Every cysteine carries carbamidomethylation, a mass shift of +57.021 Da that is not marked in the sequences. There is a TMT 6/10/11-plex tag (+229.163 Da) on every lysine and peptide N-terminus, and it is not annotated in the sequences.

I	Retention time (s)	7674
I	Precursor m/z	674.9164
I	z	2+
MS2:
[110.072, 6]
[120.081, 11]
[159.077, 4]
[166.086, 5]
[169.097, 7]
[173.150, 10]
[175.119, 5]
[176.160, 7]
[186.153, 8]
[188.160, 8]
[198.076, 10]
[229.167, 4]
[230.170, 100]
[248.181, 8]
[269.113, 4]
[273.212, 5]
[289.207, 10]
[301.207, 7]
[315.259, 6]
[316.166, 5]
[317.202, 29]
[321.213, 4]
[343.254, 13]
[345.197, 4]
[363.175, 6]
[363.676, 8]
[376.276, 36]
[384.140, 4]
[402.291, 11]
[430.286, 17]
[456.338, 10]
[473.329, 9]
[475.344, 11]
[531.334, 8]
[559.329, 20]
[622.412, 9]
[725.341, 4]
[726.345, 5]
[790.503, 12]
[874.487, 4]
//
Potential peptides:
#1 SIEPAFVK [0.99]
Mods: only the fixed ones
Chemical formula: C58[13C]8H107N11[15N]2O16
Theoretical neutral mass: 1347.8168 Da
Precursor mass error: +1.1 ppm
Matched intensity: 62%
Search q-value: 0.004
From protein: Uncharacterized protein (EMIHUDRAFT_464972, R1BPC9)
Position in protein: 126-133
Protein's organism: Emiliania huxleyi
Cleavage: one end was not made by the enzyme
Labelled peaks: y1 at 376.276, y2 at 475.344, y3 at 622.412, y5 at 790.503, b1 at 317.202, b2 at 430.286, b3 at 559.329, b6 at 874.487, a1 at 289.207, a2 at 402.291, a3 at 531.334, internal-PAF at 316.166, immonium F at 120.081, tag ion at 230.170

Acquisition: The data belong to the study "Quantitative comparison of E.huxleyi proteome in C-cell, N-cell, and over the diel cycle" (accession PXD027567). The biological source of the sample is Emiliania huxleyi. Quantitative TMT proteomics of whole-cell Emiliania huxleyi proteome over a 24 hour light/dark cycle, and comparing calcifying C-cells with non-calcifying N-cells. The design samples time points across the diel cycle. Enzyme used for proteolysis: trypsin. How were the spectra acquired? On Q Exactive HF, using HCD.